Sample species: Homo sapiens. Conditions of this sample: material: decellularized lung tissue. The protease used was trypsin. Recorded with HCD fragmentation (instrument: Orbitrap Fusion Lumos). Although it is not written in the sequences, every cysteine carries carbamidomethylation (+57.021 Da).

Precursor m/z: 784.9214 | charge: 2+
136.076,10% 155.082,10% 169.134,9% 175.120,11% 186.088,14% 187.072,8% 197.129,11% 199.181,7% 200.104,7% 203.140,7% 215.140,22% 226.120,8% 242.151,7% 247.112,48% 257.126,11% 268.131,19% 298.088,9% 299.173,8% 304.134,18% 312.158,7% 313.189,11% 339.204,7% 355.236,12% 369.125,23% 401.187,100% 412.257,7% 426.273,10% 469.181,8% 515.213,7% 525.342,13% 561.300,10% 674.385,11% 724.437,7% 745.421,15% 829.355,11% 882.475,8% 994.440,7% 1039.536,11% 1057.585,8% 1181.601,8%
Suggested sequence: ILQAVQAAEDAAGQAL
Conf.: very likely
Also possible: none
PTMs: none; Formula: C67H113N19O24; Theoretical neutral mass: 1567.8206 Da; Error: +4.9 ppm; Explained intensity: 12%; Bond coverage: 5 of 15; From protein: Laminin subunit alpha-5 (LAMA5, O15230); Location: 2528-2543; Peptide ends: one end was not made by the enzyme
Interpreted peaks:
136.076,10% [?] 155.082,10% [?] 169.134,9% [?] 175.120,11% [?] 186.088,14% [?] 187.072,8% [?] 197.129,11% [?] 199.181,7% [a2] 200.104,7% [?] 203.140,7% [y2] 215.140,22% [?] 226.120,8% [?] 242.151,7% [?] 247.112,48% [?] 257.126,11% [?] 268.131,19% [?] 298.088,9% [?] 299.173,8% [?] 304.134,18% [?] 312.158,7% [?] 313.189,11% [y3-H2O] 339.204,7% [?] 355.236,12% [b3] 369.125,23% [?] 401.187,100% [?] 412.257,7% [?] 426.273,10% [b4] 469.181,8% [?] 515.213,7% [?] 525.342,13% [b5] 561.300,10% [?] 674.385,11% [?] 724.437,7% [b7] 745.421,15% [?] 829.355,11% [?] 882.475,8% [?] 994.440,7% [?] 1039.536,11% [?] 1057.585,8% [?] 1181.601,8% [?]